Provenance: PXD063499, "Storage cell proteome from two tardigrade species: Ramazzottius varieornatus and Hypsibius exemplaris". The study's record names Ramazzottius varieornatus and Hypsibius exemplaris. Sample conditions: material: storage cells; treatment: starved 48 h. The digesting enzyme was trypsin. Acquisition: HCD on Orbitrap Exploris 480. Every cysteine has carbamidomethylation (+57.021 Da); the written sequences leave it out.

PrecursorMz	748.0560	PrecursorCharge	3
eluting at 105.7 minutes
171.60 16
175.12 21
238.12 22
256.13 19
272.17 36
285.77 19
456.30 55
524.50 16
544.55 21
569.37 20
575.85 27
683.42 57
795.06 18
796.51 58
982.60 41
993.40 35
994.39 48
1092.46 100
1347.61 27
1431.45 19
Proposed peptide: DADNERYEVPASVLNLAIPR (confidence 99%)
Elemental formula: C97H156N28O33 | Calculated mass: 2241.1390 Da | Error: +3.2 ppm | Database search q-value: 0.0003 | From protein: P-type domain-containing protein (RvY_18278-1, A0A1D1W6V6) | Position in protein: 131-150 | Organism: Ramazzottius varieornatus | Precursor neutral mass: 2241.146 Da
Peak identities: b9 (1092.46), y7 (796.51), y6 (683.42), y4 (456.30), y9 (982.60), y2 (272.17), b8 (993.40), y11++ (575.85), b12 (1347.61), PAS-H2O internal (238.12), y1 (175.12), y5 (569.37), PAS internal (256.13)